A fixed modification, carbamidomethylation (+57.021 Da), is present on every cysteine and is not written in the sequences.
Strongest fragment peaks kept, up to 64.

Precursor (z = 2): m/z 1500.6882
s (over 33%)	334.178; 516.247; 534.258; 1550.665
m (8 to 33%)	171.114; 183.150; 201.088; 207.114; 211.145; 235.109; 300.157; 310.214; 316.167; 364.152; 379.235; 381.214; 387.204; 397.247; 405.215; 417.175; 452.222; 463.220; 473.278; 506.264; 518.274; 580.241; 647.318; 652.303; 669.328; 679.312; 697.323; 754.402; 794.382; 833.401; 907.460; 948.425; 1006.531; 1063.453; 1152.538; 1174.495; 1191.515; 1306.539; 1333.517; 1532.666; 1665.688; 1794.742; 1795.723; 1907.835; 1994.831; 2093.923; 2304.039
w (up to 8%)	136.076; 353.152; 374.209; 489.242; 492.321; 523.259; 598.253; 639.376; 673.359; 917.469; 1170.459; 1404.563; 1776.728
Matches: {"SFVAEYPIVSIEDPFDQDDWEHYAK": "near certain"}
PTMs: none; Chemical formula: C139H190N30O45; Calculated mass: 2999.3501 Da; Matched intensity: 81%; Bond coverage: 20 of 24; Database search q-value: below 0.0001; Neutral mass: 2999.362 Da; Order taken from the database: S1-F2, P14-F15, Y23-K25
Matched peaks: 381.214 [y3 +YAK]; 518.274 [y4 +H]; 647.318 [y5 +E]; 833.401 [y6 +W]; 948.425 [y7 +D]; 1063.453 [y8 +D]; 1191.515 [y9 +Q]; 1306.539 [y10 +D]; 1550.665 [y12 +PF]; 1665.688 [y13 +D]; 1794.742 [y14 +E]; 1907.835 [y15 +I]; 2093.923 [y17 +VS]; 2304.039 [y19 +PI]; 1152.538 [y19 2+]; 235.109 [b2 +SF]; 334.178 [b3 +V]; 405.215 [b4 +A]; 534.258 [b5 +E]; 697.323 [b6 +Y]; 794.382 [b7 +P]; 907.460 [b8 +I]; 1006.531 [b9 +V]; 1174.495 [y9-NH3]; 1532.666 [y12-H2O]; 1776.728 [y14-H2O]; 316.167 [b3-H2O]; 387.204 [b4-H2O]; 516.247 [b5-H2O]; 679.312 [b6-H2O]; 207.114 [a2]; 506.264 [a5]; 669.328 [a6]; 171.114 [internal VA]; 183.150 [internal PI-CO]; 201.088 [internal AE]; 211.145 [internal PI]; 300.157 [internal VAE]; 310.214 [internal PIV]; 364.152 [internal AEY]; 374.209 [internal YPI]; 397.247 [internal PIVS]; 463.220 [internal VAEY]; 473.278 [internal YPIV]; 639.376 [internal PIVSIE]; 136.076 [imm Y]

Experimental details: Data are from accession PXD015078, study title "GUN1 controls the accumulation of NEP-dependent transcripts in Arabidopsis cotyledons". Source organism: Arabidopsis thaliana. The sample: strain: Col-0; genotype: wild type; material: seedlings (cotyledons); treatment: lincomycin; time: 6 days after sowing; extract: soluble protein fraction. Enzyme: trypsin. The instrument was Q Exactive.